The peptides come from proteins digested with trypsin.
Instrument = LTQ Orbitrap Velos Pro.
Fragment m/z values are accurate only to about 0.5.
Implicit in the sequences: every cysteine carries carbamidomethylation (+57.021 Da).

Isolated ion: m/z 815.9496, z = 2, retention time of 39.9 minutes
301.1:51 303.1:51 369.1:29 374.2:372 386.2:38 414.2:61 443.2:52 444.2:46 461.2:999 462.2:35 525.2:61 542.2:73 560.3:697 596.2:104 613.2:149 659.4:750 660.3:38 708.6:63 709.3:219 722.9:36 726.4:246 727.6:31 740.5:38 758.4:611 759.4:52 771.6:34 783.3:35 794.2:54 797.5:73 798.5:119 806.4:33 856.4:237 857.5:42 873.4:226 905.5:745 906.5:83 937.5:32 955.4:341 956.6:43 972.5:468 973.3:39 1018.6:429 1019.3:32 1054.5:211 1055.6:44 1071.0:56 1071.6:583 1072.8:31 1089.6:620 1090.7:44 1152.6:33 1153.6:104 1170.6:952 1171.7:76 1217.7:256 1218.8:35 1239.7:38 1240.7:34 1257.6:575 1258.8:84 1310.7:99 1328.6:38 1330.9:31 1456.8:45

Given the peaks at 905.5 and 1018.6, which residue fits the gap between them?
Here the gap is 113.1, a match for leucine or isoleucine (L/I) with its residue mass of 113.1.

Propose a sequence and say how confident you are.
1. DANLQALFVVVSAQR | 99%

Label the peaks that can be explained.
461.2 y4 | 1170.6 b11 | 659.4 y6 | 905.5 y8 | 560.3 y5 | 1089.6 y10 | 758.4 y7 | 1071.6 b10 | 1257.6 b12 | 972.5 b9 | 1018.6 y9 | 374.2 y3 | 1217.7 y11 | 726.4 b7 | 856.4 b8-NH3 | 873.4 b8 | 709.3 b7-NH3 | 1054.5 b10-NH3 | 613.2 b6 | 1153.6 b11-NH3 | 596.2 b6-NH3 | 1310.7 b13-H2O | 1258.8 b12 13C | 906.5 y8 13C | 1171.7 b11 13C | 525.2 b5-NH3 | 414.2 b4 | 759.4 y7 13C | 443.2 y4-H2O | 303.1 y2 | 301.1 b3 | 1456.8 b14 | 1090.7 y10 13C | 1055.6 b10-NH3 13C | 857.5 b8-NH3 13C | 973.3 b9 13C | 386.2 a4 | 1239.7 b12-H2O | 1328.6 b13 | 660.3 y6 13C | 740.5 y7-H2O | 722.9 y13++ | 462.2 y4 13C | 1218.8 y11 13C | 1152.6 b11-H2O | 1072.8 b10 13C